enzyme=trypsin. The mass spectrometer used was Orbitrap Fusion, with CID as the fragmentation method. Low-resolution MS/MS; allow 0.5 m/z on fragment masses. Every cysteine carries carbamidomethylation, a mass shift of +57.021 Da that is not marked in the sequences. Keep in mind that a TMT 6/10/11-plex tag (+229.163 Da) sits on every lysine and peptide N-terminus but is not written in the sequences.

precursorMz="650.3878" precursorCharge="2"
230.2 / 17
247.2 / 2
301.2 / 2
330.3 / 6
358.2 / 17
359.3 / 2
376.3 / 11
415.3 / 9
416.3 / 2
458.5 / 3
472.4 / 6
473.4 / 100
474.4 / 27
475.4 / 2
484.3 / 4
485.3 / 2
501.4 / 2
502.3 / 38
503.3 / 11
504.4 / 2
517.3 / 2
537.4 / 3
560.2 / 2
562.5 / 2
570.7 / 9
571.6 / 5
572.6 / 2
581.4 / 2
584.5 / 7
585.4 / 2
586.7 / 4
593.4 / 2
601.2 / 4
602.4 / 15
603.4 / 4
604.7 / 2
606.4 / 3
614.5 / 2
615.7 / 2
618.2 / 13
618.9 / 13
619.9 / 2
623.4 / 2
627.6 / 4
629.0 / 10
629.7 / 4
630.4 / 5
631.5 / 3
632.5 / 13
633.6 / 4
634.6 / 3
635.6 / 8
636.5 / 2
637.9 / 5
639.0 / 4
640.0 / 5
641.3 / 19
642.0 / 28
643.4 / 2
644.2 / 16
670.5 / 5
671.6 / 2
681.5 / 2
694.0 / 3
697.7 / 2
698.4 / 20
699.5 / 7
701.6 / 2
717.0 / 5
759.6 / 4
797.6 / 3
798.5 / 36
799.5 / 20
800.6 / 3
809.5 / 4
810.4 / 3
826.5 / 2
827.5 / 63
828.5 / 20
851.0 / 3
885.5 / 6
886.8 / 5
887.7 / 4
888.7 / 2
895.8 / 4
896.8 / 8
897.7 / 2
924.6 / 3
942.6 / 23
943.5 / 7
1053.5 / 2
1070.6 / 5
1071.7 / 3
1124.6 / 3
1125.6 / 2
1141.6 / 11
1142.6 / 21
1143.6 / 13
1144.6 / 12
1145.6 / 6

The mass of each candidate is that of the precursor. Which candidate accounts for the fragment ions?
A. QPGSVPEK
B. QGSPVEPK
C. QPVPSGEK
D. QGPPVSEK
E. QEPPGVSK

Answer: B, QGSPVEPK. Number of matched b and y ions: 7 for A, 13 for B, 5 for C, 6 for D and 8 for E.

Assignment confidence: 99%
Ions assigned: y(1) +K at 376.3 | y(2) +P at 473.4 | y(3) +E at 602.4 | y(5) +PV at 798.5 | y(6) +S at 885.5 | y(7) +G at 942.6 | b(1) +Q at 358.2 | b(2) +G at 415.3 | b(3) +S at 502.3 | b(5) +PV at 698.4 | b(6) +E at 827.5 | y(3)-H2O at 584.5 | b(3)-H2O at 484.3 | b(4)-H2O at 581.4 | b(6)-H2O at 809.5 | a(1) at 330.3 | prec-H2O++ at 641.3 | b(2) isotope at 416.3 | b(3) isotope at 503.3 | y(3) isotope at 603.4 | b(5) isotope at 699.5 | y(5) isotope at 799.5 | b(6) isotope at 828.5 | y(7) isotope at 943.5